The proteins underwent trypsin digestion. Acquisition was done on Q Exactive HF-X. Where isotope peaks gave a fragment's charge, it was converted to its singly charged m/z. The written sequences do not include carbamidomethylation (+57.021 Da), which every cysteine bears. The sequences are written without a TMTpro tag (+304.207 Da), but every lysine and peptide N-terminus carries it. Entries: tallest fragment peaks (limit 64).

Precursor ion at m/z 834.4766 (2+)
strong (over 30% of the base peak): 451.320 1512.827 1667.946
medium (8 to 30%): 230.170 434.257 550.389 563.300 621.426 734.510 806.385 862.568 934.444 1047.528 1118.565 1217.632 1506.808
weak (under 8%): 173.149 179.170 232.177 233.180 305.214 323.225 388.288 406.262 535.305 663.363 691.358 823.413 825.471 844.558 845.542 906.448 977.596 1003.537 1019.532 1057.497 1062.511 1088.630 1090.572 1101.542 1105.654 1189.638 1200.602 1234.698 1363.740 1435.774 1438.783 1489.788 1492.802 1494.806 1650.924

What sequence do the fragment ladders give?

The precursor m/z of 834.4766 at charge 2+ translates to a neutral mass of 1666.939 Da.

Reading the y ions from the C-terminus, with water plus a proton (19.018) as the start:
y1 451.320: +432.302 = K(+304.21)
y2 550.389: +99.069 = V
y3 621.426: +71.037 = A
y4 734.510: +113.084 = L/I
y5 862.568: +128.058 = Q
y6 977.596: +115.028 = D
y7 1105.654: +128.058 = Q
y8 1234.698: +129.044 = E
Difference between MH+ and the last y ion: 433.25 = E with the terminal +304.21

b series from the N-terminal end, starting value H+ (1.007):
b1 434.257: +433.250 = E with the terminal +304.21
b2 563.300: +129.043 = E
b3 691.358: +128.058 = Q
b4 806.385: +115.027 = D
b5 934.444: +128.059 = Q
b6 1047.528: +113.084 = L/I
b7 1118.565: +71.037 = A
b8 1217.632: +99.067 = V
Step from the last b ion to MH+ less water: 432.30 = K(+304.21)

The peptide assignment is EEQDQLAVK, for which the calculated mass is 1666.939 Da. The ladders do not distinguish L from I.

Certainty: 0.99
Fragment matches:
mz,ion
305.21,cleaved tag
406.26,a1+
434.26,b1+
451.32,y1+
535.31,a2+
550.39,y2+
563.30,b2+
621.43,y3+
663.36,a3+
691.36,b3+
734.51,y4+
806.39,b4+
825.47,precursor-H2O++
845.54,y5-NH3+
862.57,y5+
906.45,a5+
934.44,b5+
977.60,y6+
1019.53,a6+
1047.53,b6+
1088.63,y7-NH3+
1090.57,a7+
1101.54,b7-NH3+
1105.65,y7+
1118.57,b7+
1189.64,a8+
1200.60,b8-NH3+
1217.63,b8+
1234.70,y8+
1667.95,precursor+